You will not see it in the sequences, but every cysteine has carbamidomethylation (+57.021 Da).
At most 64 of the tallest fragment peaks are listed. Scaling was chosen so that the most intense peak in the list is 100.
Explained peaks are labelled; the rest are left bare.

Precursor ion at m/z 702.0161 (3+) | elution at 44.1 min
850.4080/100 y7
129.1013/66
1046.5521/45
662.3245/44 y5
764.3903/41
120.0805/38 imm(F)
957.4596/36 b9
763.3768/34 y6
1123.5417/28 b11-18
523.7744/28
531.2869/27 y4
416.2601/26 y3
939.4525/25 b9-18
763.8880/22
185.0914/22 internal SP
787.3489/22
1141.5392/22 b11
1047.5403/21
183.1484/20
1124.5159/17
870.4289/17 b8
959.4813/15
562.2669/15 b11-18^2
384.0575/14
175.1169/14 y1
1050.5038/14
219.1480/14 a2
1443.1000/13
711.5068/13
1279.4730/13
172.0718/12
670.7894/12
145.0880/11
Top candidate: VFCVHGGLSPSISTMDQIR
Confidence: firm
Other possibilities: none found
Modified residues: only the fixed ones; Formula: C90H146N26O28S2; Monoisotopic mass: 2103.0241 Da; Precursor error: +1.1 ppm; Share of listed intensity explained: 54%; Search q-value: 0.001; Protein match: Serine/threonine-protein phosphatase 4 catalytic subunit 1 (pph-4.1, Q9XW79); Position in protein: 185-203; Protein's organism: Caenorhabditis elegans; Measured neutral mass: 2103.026 Da; Order taken from the database: V1-L8, P10-S11, Q17-I18

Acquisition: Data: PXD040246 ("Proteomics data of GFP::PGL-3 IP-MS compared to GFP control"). The sample comes from Caenorhabditis elegans. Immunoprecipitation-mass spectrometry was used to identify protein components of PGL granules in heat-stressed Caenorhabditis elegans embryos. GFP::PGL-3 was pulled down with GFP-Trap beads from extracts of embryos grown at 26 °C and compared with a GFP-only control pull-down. Experimental condition: material: embryos; treatment: heat stress (26 °C); extract: GFP-Trap immunoprecipitation. The protease used was trypsin. Fragmentation was carried out by HCD, with Orbitrap Exploris 480 as the instrument.